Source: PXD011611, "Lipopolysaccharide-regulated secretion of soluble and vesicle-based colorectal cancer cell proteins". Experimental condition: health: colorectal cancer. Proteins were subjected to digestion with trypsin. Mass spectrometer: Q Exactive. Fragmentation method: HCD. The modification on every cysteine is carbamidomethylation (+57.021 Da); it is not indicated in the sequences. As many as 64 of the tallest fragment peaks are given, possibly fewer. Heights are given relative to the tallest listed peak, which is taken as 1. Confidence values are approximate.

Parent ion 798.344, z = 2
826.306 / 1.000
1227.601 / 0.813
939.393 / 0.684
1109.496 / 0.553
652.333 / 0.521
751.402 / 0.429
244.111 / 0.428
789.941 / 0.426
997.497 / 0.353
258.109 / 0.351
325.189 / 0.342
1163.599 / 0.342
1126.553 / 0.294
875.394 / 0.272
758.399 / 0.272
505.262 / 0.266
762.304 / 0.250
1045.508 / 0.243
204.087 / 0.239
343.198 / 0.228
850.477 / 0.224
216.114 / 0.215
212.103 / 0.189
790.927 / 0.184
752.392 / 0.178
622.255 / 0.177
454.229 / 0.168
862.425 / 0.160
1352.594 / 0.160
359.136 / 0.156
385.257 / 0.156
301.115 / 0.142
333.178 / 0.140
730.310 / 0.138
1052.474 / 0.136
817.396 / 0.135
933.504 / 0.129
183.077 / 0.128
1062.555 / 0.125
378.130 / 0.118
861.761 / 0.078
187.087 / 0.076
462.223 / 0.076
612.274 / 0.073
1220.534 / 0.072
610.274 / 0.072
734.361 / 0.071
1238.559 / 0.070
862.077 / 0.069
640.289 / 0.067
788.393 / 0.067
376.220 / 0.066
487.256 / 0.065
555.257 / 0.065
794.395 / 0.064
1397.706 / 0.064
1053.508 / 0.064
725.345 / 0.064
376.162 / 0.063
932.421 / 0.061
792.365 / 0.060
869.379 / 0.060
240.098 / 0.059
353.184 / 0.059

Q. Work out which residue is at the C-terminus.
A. Lysine [K].

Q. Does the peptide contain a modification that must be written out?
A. Yes. To be listed: oxidation on M9.

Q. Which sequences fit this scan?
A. GWDQGLLGM[Oxidation]CEGEK [high, 99%]

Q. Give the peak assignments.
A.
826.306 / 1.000 y7
1227.601 / 0.813 ?
939.393 / 0.684 y8
1109.496 / 0.553 y10
652.333 / 0.521 ?
751.402 / 0.429 ?
244.111 / 0.428 b2
789.941 / 0.426 ?
997.497 / 0.353 ?
258.109 / 0.351 ?
325.189 / 0.342 ?
1163.599 / 0.342 ?
1126.553 / 0.294 ?
875.394 / 0.272 y8-CH4SO
758.399 / 0.272 ?
505.262 / 0.266 ?
762.304 / 0.250 ?
1045.508 / 0.243 y10-CH4SO
204.087 / 0.239 ?
343.198 / 0.228 ?
850.477 / 0.224 ?
216.114 / 0.215 a2
212.103 / 0.189 ?
790.927 / 0.184 ?
752.392 / 0.178 ?
622.255 / 0.177 y5
454.229 / 0.168 ?
862.425 / 0.160 ?
1352.594 / 0.160 y12
359.136 / 0.156 b3
385.257 / 0.156 ?
301.115 / 0.142 internal DQG
333.178 / 0.140 y3
730.310 / 0.138 ?
1052.474 / 0.136 y9
817.396 / 0.135 ?
933.504 / 0.129 ?
183.077 / 0.128 ?
1062.555 / 0.125 ?
378.130 / 0.118 ?
861.761 / 0.078 ?
187.087 / 0.076 ?
462.223 / 0.076 y4
612.274 / 0.073 ?
1220.534 / 0.072 y11-NH3
610.274 / 0.072 y11-H2O++
734.361 / 0.071 ?
1238.559 / 0.070 ?
862.077 / 0.069 ?
640.289 / 0.067 ?
788.393 / 0.067 ?
376.220 / 0.066 ?
487.256 / 0.065 ?
555.257 / 0.065 y10++
794.395 / 0.064 ?
1397.706 / 0.064 ?
1053.508 / 0.064 ?
725.345 / 0.064 ?
376.162 / 0.063 ?
932.421 / 0.061 ?
792.365 / 0.060 ?
869.379 / 0.060 ?
240.098 / 0.059 ?
353.184 / 0.059 ?